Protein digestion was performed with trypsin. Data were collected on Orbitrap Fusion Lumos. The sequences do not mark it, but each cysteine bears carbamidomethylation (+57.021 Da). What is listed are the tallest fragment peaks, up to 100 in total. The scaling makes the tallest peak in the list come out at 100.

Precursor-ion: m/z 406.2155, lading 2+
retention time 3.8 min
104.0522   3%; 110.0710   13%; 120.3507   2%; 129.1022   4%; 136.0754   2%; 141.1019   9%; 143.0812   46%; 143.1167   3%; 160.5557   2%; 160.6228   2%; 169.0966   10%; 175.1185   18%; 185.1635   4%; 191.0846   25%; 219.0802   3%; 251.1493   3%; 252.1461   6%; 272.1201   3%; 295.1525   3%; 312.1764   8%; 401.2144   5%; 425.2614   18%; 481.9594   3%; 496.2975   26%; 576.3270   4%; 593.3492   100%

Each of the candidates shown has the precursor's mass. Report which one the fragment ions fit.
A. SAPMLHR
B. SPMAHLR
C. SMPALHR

C - SMPALHR.

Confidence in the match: 0.99
What each peak is:
m/z 104.05: imm(M)
m/z 110.07: imm(H)
m/z 141.10: int(PA-CO)
m/z 169.10: int(PA)
m/z 175.12: y1
m/z 191.08: a2
m/z 219.08: b2
m/z 251.15: int(LH)
m/z 295.15: y2-NH3
m/z 312.18: y2
m/z 425.26: y3
m/z 496.30: y4
m/z 576.33: y5-NH3
m/z 593.35: y5